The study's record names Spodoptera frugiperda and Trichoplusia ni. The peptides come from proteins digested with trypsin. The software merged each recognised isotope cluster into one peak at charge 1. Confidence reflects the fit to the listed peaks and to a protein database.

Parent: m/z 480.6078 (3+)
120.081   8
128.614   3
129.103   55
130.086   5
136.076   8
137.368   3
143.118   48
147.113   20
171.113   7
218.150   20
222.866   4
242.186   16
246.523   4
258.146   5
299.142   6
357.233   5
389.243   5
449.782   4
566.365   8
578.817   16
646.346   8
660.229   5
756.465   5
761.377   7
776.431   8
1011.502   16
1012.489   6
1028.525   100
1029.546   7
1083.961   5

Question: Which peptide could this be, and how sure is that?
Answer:
1) GLLKPGLNEEIEK (near certain, 99%)

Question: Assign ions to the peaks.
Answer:
| m/z | ion |
|---|---|
| 147.113 | y1+ |
| 389.243 | y3+ |
| 761.377 | y6+ |
| 1028.525 | y9+ |
| 578.817 | y10++ |
| 171.113 | b2+ |
| 566.365 | b6+ |
| 129.103 | y1-H2O+ |
| 130.086 | y1-NH3+ |
| 258.146 | y2-H2O+ |
| 1011.502 | y9-NH3+ |
| 143.118 | a2+ |
| 242.186 | internal-LK |

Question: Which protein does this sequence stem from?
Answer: Probable rRNA-processing protein EBP2 homolog (LOC113495264, A0A7E5VN60, Trichoplusia ni), residues 26 to 38.

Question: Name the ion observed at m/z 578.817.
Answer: The m/z 578.817 peak is y10++, meaning the last 10 residues (KPGLNEEIEK), charge 2+.